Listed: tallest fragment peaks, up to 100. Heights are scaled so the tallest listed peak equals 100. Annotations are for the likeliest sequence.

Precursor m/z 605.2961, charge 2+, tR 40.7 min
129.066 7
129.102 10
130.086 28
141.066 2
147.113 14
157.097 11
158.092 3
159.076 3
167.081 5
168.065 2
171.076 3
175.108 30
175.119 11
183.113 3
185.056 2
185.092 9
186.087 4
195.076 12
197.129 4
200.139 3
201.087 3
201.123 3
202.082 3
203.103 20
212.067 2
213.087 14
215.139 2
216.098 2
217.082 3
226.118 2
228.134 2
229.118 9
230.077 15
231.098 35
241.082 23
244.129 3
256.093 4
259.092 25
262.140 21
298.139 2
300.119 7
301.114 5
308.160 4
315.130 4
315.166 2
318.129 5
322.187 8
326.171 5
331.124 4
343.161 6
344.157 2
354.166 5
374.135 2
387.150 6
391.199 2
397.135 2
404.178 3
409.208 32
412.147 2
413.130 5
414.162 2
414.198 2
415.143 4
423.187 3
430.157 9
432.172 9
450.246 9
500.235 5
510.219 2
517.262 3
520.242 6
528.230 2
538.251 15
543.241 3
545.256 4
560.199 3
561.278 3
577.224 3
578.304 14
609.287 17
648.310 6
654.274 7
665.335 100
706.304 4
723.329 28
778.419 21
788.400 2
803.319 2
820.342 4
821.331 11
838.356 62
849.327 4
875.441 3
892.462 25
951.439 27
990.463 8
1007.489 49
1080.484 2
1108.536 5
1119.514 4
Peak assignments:
ion	m/z
y5	665.34
y8	1007.49
a2	175.11
y7	892.46
y6	778.42
b2	203.10
y4	578.30
y1	175.12
b2-H2O	185.09
b4	432.17
y3	450.25
y2	322.19
y8-NH3	990.46
b3-H2O	300.12
internal DNI	343.16
y5-NH3	648.31
b3	318.13
y9	1108.54
b5	545.26
internal TDN	331.12
b4-NH3	415.14
a5	517.26
y7-NH3	875.44
y4-NH3	561.28
a4	404.18
y1-NH3	158.09
b4-H2O	414.16
internal SQQ	344.16
internal NIS	315.17
b5-NH3	528.23
Match: TTDNISQQFR (confident)
Formula: C50H80N16O19
Theoretical neutral mass: 1208.5786 Da
Error: -0.8 ppm
Cleavages seen: 9 of 9
Measured neutral mass: 1208.578 Da
Another precursor seems to contribute: EEIDNAEFDK/2 at m/z 605.27, with y1 147.11, b2 259.09, y2 262.14, y3 409.21, y4 538.25, y5 609.29, y6 723.33, y7 838.36, y8 951.44, y9 1080.48

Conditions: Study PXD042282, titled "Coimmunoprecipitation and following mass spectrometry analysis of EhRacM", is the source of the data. Organism(s): Entamoeba histolytica HM-1:IMSS. DSP crosslinking, anti-HA agarose immunoprecipitation, HA-peptide elution; SP3 cleanup, reduction/alkylation, on-bead trypsin digestion; nanoLC C18 reverse-phase, Orbitrap Fusion Lumos DDA with HCD; Mascot/Scaffold search. Conditions of this sample: strain: HM-1:IMSS; material: trophozoites; genotype: HA-EhRacM overexpression; treatment: DSP crosslinking; medium: BIS medium; extract: anti-HA co-immunoprecipitation eluate. enzyme=trypsin. Run on Orbitrap Fusion Lumos.